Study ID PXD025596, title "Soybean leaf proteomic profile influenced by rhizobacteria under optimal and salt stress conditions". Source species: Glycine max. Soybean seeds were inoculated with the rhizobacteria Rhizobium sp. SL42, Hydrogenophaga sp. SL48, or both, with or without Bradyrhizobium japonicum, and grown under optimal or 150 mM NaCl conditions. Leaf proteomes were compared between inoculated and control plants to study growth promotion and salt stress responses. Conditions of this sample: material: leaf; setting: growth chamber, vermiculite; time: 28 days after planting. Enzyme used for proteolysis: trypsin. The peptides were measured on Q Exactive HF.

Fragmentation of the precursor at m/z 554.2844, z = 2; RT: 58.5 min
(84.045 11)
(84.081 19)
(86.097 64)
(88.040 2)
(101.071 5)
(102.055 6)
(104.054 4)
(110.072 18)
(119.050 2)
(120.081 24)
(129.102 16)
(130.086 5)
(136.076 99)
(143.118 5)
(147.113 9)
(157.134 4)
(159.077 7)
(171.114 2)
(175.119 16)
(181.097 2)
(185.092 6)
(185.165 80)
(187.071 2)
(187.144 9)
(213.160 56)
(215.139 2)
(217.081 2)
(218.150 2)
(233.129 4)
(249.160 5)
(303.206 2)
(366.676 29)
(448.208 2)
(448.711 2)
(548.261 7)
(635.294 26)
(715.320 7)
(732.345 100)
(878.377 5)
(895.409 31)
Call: VLYPSC[+57.0215]NVR
Est. probability: 0.99
Could also be: nothing close
Mods: carbamidomethylation on C6
Theoretical neutral mass: 1106.5543 Da
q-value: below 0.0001
Measured neutral mass: 1106.554 Da
Order not shown by the fragments: V1-L2, C6-V8
Identified fragments:
(84.045 11) = ?
(84.081 19) = ?
(86.097 64) = imm L/I
(88.040 2) = ?
(101.071 5) = ?
(102.055 6) = ?
(104.054 4) = ?
(110.072 18) = ?
(119.050 2) = ?
(120.081 24) = ?
(129.102 16) = ?
(130.086 5) = ?
(136.076 99) = imm Y
(143.118 5) = ?
(147.113 9) = ?
(157.134 4) = ?
(159.077 7) = ?
(171.114 2) = ?
(175.119 16) = y1
(181.097 2) = ?
(185.092 6) = internal PS
(185.165 80) = a2
(187.071 2) = ?
(187.144 9) = ?
(213.160 56) = b2
(215.139 2) = ?
(217.081 2) = ?
(218.150 2) = ?
(233.129 4) = ?
(249.160 5) = ?
(303.206 2) = ?
(366.676 29) = y6++
(448.208 2) = y7++
(448.711 2) = y7++ 13C
(548.261 7) = y4
(635.294 26) = y5
(715.320 7) = y6-NH3
(732.345 100) = y6
(878.377 5) = y7-NH3
(895.409 31) = y7